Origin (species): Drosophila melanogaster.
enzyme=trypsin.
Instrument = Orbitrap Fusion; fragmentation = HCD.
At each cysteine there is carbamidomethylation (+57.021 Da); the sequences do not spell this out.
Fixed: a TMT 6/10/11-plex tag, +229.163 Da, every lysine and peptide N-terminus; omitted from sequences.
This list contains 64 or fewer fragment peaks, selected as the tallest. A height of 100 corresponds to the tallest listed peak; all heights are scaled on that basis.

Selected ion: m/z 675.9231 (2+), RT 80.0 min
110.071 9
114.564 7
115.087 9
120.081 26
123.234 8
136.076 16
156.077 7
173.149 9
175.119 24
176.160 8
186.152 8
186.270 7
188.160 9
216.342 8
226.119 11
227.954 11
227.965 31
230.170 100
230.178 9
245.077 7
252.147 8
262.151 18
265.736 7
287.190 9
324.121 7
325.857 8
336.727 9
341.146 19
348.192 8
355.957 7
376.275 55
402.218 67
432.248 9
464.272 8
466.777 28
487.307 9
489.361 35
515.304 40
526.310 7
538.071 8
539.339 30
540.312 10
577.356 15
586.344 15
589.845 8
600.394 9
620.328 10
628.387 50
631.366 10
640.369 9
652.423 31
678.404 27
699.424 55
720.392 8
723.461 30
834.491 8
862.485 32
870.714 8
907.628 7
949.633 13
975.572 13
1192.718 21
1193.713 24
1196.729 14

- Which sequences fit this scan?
  GDLIAYLK (99%)

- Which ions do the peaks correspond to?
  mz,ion
136.076,imm. Y
230.170,tag ion
287.190,b1
348.192,internal IAY
376.275,y1
402.218,b2
487.307,a3
489.361,y2
515.304,b3
600.394,a4
628.387,b4
652.423,y3
699.424,b5
723.461,y4
834.491,a6
862.485,b6
949.633,y6
975.572,b7

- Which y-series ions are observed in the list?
  y1, y2, y3, y4 and y6.

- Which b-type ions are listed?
  b1, b2, b3, b4, b5, b6 and b7.

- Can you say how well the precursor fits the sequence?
  The calculated m/z is 675.9235, so the error is -0.6 ppm.